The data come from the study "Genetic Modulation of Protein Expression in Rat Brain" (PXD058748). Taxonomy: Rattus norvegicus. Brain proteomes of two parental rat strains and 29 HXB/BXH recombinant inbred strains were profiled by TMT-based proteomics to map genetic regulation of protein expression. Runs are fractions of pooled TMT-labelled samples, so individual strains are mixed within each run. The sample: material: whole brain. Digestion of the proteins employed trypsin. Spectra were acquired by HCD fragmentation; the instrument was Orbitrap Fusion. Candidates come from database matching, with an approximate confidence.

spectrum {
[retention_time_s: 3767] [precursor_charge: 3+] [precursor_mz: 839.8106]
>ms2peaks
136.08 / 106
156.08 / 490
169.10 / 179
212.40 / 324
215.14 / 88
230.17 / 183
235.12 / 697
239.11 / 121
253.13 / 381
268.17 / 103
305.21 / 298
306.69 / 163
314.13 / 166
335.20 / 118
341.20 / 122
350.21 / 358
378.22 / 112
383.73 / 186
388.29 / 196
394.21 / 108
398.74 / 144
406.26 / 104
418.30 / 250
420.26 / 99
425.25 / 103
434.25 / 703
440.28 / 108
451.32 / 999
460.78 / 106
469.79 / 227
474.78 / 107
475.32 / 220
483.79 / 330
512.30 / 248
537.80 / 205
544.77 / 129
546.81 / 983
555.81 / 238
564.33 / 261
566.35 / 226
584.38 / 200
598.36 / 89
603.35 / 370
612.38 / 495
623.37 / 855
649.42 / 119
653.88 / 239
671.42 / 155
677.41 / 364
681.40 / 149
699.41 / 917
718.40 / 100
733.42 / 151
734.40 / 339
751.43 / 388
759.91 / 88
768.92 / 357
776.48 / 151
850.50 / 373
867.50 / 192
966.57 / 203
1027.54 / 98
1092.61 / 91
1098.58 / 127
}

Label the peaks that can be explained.
y1 +K(+304.21): 451.32
y2 +D: 566.35
y3 +G: 623.37
y4 +Q: 751.43
y5 +V: 850.50
b1 +(+304.21)-L: 418.30
b2 +G: 475.32
b3 +H: 612.38
b3++: 306.69
b4 +S: 699.41
b4++: 350.21
b5++ +P: 398.74
b6 +A: 867.50
b6++: 434.25
b7 +V: 966.57
b7++: 483.79
b8++ +G: 512.30
b9++ +S: 555.81
y4-H2O: 733.42
y4-NH3: 734.40
b4-H2O: 681.40
b4-H2O++: 341.20
b6-H2O++: 425.25
b7-H2O++: 474.78
b9-H2O: 1092.61
b9-H2O++: 546.81
b10-H2O++: 603.35
b11-H2O++: 653.88
b12-H2O++: 718.40
b13-H2O++: 768.92
a3: 584.38
a4: 671.42
int PA: 169.10
int IT: 215.14
int PAV: 268.17
cleaved tag: 305.21

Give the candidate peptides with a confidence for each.
(+304.21)-LGHSPAVGSITETLVQGDK(+304.21)
Match probability: 99%
Not ruled out: none

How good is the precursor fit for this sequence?
Expected m/z 839.8105; deviation +0.2 ppm.

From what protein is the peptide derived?
Leucine-rich repeat transmembrane protein FLRT1 (Flrt1, D4AC39), residues 471 to 489.

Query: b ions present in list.
b1, b2, b3, b4, b5, b6, b7, b8 and b9.

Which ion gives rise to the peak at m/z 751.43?
The annotation at m/z 751.43 is y4, which stands for the last 4 residues (QGDK), charge 1+.